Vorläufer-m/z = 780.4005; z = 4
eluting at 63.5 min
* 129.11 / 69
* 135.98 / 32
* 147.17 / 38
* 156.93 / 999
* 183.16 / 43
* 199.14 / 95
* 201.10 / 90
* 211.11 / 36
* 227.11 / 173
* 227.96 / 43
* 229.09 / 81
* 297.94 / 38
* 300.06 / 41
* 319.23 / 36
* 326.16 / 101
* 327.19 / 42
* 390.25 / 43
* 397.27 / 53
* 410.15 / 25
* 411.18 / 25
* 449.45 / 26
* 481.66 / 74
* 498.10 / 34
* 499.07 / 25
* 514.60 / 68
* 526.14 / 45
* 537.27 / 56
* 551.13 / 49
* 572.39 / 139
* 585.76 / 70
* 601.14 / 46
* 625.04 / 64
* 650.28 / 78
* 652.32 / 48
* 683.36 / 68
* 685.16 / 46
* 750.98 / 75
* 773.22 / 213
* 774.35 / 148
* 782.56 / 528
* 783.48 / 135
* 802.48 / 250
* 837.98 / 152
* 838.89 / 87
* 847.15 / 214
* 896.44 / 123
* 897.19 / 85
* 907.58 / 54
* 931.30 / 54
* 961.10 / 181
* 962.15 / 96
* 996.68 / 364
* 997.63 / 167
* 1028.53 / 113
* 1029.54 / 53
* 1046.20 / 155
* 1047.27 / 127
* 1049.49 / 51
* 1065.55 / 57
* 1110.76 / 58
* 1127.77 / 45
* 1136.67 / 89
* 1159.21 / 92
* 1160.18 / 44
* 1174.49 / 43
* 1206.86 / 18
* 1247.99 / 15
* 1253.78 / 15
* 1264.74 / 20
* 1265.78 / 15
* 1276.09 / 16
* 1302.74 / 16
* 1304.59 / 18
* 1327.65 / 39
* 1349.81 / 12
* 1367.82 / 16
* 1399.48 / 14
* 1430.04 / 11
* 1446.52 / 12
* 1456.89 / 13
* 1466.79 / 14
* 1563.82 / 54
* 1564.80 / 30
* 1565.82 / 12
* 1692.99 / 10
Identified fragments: 147.17 -> y1, 319.23 -> y3, 390.25 -> y4, 537.27 -> y5, 652.32 -> y6, 1065.55 -> y10, 1136.67 -> y11, 683.36 -> y13^2, 1466.79 -> y14, 1563.82 -> y15, 782.56 -> y15^2, 1692.99 -> y16, 847.15 -> y16^2, 896.44 -> y17^2, 961.10 -> y18^2, 996.68 -> y19^2, 1046.20 -> y20^2, 1159.21 -> y22^2, 773.22 -> y22^3, 802.48 -> b8, 1028.53 -> b10, 1127.77 -> b11, 1327.65 -> b13, 129.11 -> y1-H2O, 837.98 -> y16-H2O^2, 1029.54 -> b10 M+1, 1564.80 -> y15 M+1
Assignment: TEKGLSSVPEVAEVEPTTKADQGLDFAATK (99%)
Modifications: none
Error: +0.4 ppm
Matched intensity: 43%
Source protein: Microtubule-associated protein 2 (Map2, P20357)
Position in protein: 1017-1046
Precursor neutral mass: 3117.573 Da
Order taken from the database: T1-V8, P9-E10, T18-K19, D21-L24, A28-T29

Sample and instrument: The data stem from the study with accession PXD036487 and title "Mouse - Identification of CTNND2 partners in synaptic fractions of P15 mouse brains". Source species: Mus musculus. The study seeks binding partners of the synaptic protein CTNND2 (delta-catenin) in developing synapses. Synaptic membrane fractions from postnatal day 15 mouse brains were immunoprecipitated with an anti-CTNND2 antibody or control rabbit IgG, and the bound proteins were identified by LC-MS/MS. Peptides were generated by digestion with trypsin. Instrument and fragmentation method: Orbitrap Fusion, HCD. Low-resolution MS/MS; allow 0.5 m/z on fragment masses.